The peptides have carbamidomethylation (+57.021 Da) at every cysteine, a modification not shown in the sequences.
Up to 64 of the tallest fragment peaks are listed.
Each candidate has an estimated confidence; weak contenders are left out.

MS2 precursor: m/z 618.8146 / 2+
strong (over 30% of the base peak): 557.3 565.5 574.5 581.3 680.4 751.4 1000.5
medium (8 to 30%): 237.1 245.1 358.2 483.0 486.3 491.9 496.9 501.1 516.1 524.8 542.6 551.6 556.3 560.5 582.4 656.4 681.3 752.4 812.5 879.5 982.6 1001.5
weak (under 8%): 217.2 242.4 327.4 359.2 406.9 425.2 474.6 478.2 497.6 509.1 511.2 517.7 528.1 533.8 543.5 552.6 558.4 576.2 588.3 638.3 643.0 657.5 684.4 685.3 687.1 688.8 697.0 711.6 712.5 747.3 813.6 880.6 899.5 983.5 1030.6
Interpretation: DELQAVRSTFA, 0.99
Modified residues: none
Chemical formula: C53H85N15O19
Theoretical neutral mass: 1235.6146 Da
Precursor mass error: +0.0 ppm
Matched intensity: 57%
Bond coverage: 9 of 10
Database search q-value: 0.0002
Organism: Schizosaccharomyces pombe
Fragment ions: 237.1 (y2), 425.2 (y4), 581.3 (y5), 680.4 (y6), 751.4 (y7), 879.5 (y8), 496.9 (y9^2), 245.1 (b2), 358.2 (b3), 486.3 (b4), 557.3 (b5), 656.4 (b6), 812.5 (b7), 899.5 (b8), 1000.5 (b9), 574.5 (b10^2), 638.3 (b6-H2O), 359.2 (b3 13C), 558.4 (b5 13C), 582.4 (y5 13C), 657.5 (b6 13C), 681.3 (y6 13C), 752.4 (y7 13C), 813.6 (b7 13C), 880.6 (y8 13C), 1001.5 (b9 13C)

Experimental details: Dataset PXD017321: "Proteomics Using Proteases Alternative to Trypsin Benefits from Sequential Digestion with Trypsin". The sample was prepared from Schizosaccharomyces pombe OY26. Sample conditions: strain: oy26; material: whole cell lysate; extract: in-gel digest with AspN. The proteins underwent Asp-N digestion. Data were collected with CID fragmentation on LTQ Orbitrap Elite. Fragments were measured at unit resolution, so match them within 0.5 m/z.